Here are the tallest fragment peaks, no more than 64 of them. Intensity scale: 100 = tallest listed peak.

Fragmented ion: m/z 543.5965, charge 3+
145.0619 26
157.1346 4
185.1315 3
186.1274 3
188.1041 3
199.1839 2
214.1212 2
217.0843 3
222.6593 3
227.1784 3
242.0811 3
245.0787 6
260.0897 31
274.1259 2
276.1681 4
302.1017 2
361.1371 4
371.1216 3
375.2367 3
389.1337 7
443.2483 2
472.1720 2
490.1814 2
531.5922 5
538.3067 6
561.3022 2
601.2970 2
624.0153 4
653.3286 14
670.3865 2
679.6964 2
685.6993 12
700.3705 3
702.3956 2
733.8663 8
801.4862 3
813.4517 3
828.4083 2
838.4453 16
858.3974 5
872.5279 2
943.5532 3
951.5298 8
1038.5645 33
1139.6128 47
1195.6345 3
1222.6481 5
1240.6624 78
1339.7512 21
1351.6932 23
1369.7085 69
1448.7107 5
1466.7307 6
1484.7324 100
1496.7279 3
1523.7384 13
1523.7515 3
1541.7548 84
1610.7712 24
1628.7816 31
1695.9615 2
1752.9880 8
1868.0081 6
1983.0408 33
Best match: SGDETTSLK[Carbamidomethyl]DYVTR - 0.90
Modifications: carbamidomethylation on K9
Formula: C67H109N19O28
Monoisotopic mass: 1627.7689 Da
Error: -0.8 ppm
From protein: Heat shock protein 90 (HSP-90, Q8I8Z4)
Observed mass: 1627.768 Da
Order taken from the database: T13-R14
Identified fragments: y2 = 276.1681 | y3 = 375.2367 | y4 = 538.3067 | y5 = 653.3286 | y6 = 838.4453 | y7 = 951.5298 | y8 = 1038.5645 | y9 = 1139.6128 | y10 = 1240.6624 | y11 = 1369.7085 | y12 = 1484.7324 | y13 = 1541.7548 | b2 = 145.0619 | b3 = 260.0897 | b4 = 389.1337 | b5 = 490.1814 | y9-H2O²⁺ = 561.3022 | y10-H2O = 1222.6481 | y11-H2O = 1351.6932 | y12-H2O = 1466.7307 | y12-H2O²⁺ = 733.8663 | y13-H2O = 1523.7384 | b3-H2O = 242.0811 | b4-H2O = 371.1216 | b5-H2O = 472.1720 | a4 = 361.1371 | prec = 1628.7816 | internal DE-CO = 217.0843 | internal DE = 245.0787 | internal GDE = 302.1017

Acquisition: The sample was obtained from Diplonema papillatum. The study examines the composition of the mitochondrial pyruvate dehydrogenase complex in the marine diplonemid Paradiplonema papillatum, where the usual E1 subunit is replaced by a prokaryote-derived aceE protein. Whole cells, cytosol and purified mitochondria were each analysed label-free in four biological replicates with two technical replicates, to assess protein abundance and mitochondrial enrichment. The enzyme used for digestion was trypsin. MS used: LTQ Orbitrap Elite. Note that fragments of known charge are reported as if singly charged.